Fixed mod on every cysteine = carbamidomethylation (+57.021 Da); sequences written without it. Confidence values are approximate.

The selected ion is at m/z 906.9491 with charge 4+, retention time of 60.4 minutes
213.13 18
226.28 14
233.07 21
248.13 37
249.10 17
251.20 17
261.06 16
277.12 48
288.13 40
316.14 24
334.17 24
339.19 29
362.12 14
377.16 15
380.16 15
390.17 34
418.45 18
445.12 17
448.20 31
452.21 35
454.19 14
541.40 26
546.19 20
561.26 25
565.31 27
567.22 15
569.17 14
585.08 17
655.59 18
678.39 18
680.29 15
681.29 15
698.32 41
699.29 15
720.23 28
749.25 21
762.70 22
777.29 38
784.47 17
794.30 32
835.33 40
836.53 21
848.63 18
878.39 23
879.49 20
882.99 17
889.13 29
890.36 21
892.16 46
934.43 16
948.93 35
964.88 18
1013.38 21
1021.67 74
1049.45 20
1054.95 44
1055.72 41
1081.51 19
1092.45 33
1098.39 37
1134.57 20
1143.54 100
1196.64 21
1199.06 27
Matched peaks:
  248.13 y2
  377.16 y3
  448.20 y4
  561.26 y5
  698.32 y6
  835.33 y7
  934.43 y8
  1081.51 y9
  541.40 y9^2+
  1196.64 y10
  784.47 y13^2+
  892.16 y15^2+
  948.93 y16^2+
  1143.54 y19^2+
  1054.95 y27^3+
  334.17 b3
  1098.39 b10
  680.29 y6-H2O
  681.29 y6-NH3
  316.14 b3-H2O
  445.12 b4-H2O
  546.19 b5-H2O
  699.29 y6 13C
Sequence: EGFETGLNIHLEPYELSQEELDFVHHLAETK (probable)
Mods: none
Theoretical neutral mass: 3623.7420 Da
Mass error: +7.0 ppm
Source protein: Octanoyltransferase LipM (lipM, P54511)
Protein's organism: Bacillus subtilis
Order taken from the database: E1-F3, T5-H10, L11-E12, P13-E15, S17-Q18, E19-L21, T30-K31

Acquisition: Organism: Bacillus subtilis subsp. subtilis NCIB 3610 = ATCC 6051 = DSM 10. Recorded for this sample: strain: NCIB 3610; material: pellicle biofilm cells; time: 28 h. The digest was prepared with trypsin. Fragmentation used: HCD. Fragment masses are of low resolution, good to about 0.5 m/z.